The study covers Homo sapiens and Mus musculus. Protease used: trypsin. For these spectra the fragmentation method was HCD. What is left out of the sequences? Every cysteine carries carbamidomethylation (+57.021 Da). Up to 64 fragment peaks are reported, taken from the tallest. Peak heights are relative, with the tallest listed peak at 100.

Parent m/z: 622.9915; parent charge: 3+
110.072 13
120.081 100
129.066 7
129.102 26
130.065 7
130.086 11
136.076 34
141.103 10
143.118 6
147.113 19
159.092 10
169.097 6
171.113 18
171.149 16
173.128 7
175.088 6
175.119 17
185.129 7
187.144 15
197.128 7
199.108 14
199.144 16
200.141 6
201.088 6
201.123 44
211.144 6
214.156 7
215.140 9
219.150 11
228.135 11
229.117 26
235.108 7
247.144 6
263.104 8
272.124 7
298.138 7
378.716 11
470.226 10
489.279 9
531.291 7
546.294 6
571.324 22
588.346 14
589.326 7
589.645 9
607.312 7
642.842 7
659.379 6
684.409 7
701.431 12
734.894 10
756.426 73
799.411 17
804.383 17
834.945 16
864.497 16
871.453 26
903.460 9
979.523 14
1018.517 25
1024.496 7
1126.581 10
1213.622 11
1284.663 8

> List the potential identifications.
TPAEALASFDYIVREGK, probability 0.99

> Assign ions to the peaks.
147.113: y1 +K, 489.279: y4 +REG, 588.346: y5 +V, 701.431: y6 +I, 864.497: y7 +Y, 979.523: y8 +D, 1126.581: y9 +F, 1213.622: y10 +S, 607.312: y10^2, 1284.663: y11 +A, 642.842: y11^2, 734.894: y13^2 +AL, 799.411: y14^2 +E, 834.945: y15^2 +A, 199.108: b2 +TP, 470.226: b5 +AEA, 129.102: y1-H2O, 130.086: y1-NH3, 571.324: y5-NH3, 684.409: y6-NH3, 171.113: a2, 141.103: int PA-CO, 169.097: int PA, 185.129: int AL, 201.088: int AE, 235.108: int SF, 263.104: int FD, 272.124: int AEA, 298.138: int PAE, 120.081: immonium F, 136.076: immonium Y